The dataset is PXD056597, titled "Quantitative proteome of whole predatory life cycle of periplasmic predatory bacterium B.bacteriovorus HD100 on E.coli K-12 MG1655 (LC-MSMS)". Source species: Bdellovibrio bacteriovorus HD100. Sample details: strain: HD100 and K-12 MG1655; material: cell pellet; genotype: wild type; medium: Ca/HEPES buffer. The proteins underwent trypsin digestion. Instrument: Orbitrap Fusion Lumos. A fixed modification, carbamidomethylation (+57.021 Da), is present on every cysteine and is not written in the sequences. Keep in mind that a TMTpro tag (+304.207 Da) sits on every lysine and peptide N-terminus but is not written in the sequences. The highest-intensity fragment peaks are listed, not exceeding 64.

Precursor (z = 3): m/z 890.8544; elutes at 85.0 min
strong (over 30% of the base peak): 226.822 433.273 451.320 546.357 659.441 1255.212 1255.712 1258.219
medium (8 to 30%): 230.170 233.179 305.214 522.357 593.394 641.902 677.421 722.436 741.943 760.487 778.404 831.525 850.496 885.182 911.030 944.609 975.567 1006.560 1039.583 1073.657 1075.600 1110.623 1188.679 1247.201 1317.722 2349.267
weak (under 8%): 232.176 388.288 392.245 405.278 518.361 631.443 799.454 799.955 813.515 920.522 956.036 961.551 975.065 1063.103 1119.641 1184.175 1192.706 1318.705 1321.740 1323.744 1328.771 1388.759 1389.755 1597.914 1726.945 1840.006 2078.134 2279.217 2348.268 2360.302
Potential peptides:
  QLLTALEDEAKQEAAK [0.99]
PTMs: only the fixed ones | Molecular formula: C99[13C]21H203N23[15N]6O37 | Mass error: -0.3 ppm | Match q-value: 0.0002 | Protein: Ribonuclease Y 1 (rny1, Q6MNQ3) | Residues the ladder does not order: none
Fragment ions: 451.320 = y1, 522.357 = y2, 593.394 = y3, 722.436 = y4, 850.496 = y5, 641.902 = y6++, 677.421 = y7++, 741.943 = y8++, 1597.914 = y9, 799.454 = y9++, 1726.945 = y10, 920.522 = y11++, 956.036 = y12++, 1006.560 = y13++, 1063.103 = y14++, 1119.641 = y15++, 433.273 = b1, 546.357 = b2, 659.441 = b3, 760.487 = b4, 831.525 = b5, 944.609 = b6, 1073.657 = b7, 1188.679 = b8, 1317.722 = b9, 1388.759 = b10, 911.030 = b11++, 975.065 = b12++, 1039.583 = b13++, 1110.623 = b15++, 813.515 = b5-H2O, 405.278 = a1, 518.361 = a2, 631.443 = a3, 885.182 = p-NH3+++, 305.214 = cleaved tag, 799.955 = y9++ iso1, 975.567 = b12++ iso1, 1389.755 = b10 iso1